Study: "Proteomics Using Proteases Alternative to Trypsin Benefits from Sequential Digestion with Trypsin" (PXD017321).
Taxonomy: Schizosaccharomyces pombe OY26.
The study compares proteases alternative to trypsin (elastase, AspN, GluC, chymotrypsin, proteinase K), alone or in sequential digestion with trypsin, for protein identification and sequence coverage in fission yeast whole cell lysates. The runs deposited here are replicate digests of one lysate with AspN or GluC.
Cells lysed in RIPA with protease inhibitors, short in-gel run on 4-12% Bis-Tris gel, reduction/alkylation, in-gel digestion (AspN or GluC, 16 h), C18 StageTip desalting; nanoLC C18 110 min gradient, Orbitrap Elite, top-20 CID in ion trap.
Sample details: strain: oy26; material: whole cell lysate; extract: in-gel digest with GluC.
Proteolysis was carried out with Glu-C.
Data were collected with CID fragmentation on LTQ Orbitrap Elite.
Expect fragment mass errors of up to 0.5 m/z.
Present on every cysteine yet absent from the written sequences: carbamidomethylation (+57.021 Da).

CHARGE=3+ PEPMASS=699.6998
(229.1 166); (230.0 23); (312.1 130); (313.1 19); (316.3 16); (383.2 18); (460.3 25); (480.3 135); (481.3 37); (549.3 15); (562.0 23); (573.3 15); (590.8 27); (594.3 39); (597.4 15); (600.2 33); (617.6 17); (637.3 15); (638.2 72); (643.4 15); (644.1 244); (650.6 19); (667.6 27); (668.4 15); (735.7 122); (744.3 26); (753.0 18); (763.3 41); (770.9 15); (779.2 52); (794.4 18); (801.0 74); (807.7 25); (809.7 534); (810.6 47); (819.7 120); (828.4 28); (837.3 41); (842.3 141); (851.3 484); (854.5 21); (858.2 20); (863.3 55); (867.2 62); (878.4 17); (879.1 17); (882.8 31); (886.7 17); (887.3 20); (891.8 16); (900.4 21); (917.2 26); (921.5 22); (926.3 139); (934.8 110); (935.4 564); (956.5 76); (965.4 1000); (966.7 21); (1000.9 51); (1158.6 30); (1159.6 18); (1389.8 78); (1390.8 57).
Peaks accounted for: y2 (229.1), y5 (460.3), b5 (480.3), b5 13C (481.3), y17+++ (644.1), b8 (763.3), y14++ (809.7), b14++ (819.7), y15++ (867.2), b9 (900.4), b17-H2O++ or b17-NH3++ (926.3), b17++ (935.4), y17++ (965.4)
Match: PAPVDPSVHKWFYISGSPL
Confidence in the match: 99%
PTMs: none; Monoisotopic mass: 2096.0731 Da; Error: +2.1 ppm; Backbone bonds with an ion: 7 of 18; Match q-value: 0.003; Protein match: Inorganic pyrophosphatase (ppa1, P19117); Taxon: Schizosaccharomyces pombe; Cleavage: one end was not made by the enzyme; Order not fixed by the main ion series: P1-A2, P3-V4, P6-V8, K10-I14, S15-S17, P18-L19